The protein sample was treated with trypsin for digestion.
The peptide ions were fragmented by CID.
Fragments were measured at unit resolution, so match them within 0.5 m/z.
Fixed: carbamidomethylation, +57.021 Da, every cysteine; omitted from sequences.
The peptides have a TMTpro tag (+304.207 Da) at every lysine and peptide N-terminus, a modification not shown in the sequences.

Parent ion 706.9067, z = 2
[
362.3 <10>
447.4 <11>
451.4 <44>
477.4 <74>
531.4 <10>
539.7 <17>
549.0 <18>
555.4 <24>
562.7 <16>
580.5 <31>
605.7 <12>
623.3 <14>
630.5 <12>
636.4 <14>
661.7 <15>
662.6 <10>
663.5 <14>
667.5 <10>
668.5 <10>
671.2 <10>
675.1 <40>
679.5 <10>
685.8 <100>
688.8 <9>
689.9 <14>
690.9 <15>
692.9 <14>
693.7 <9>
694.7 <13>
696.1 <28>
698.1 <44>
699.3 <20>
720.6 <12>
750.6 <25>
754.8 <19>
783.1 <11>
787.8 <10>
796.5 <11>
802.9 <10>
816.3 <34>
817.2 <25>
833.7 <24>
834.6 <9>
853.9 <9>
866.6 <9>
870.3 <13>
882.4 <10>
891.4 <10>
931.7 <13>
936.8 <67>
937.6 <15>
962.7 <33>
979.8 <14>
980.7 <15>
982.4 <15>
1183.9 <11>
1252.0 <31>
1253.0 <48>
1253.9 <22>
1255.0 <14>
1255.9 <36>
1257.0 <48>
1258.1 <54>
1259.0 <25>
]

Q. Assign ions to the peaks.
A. 451.4 y1 +K, 580.5 y2 +E, 750.6 y4 +GI, 936.8 y5 +W, 362.3 b1 +G, 477.4 b2 +D, 663.5 b3 +W, 720.6 b4 +G, 833.7 b5 +I, 962.7 b6 +E, 698.1 p-H2O++, 834.6 b5 M+1, 937.6 y5 M+1

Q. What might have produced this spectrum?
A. GDWGIEK
Est. probability: 99%

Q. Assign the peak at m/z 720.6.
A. At m/z 720.6 the ion is b4, which denotes the first 4 residues (GDWG), charge 1+.

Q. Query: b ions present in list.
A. b1, b2, b3, b4, b5 and b6.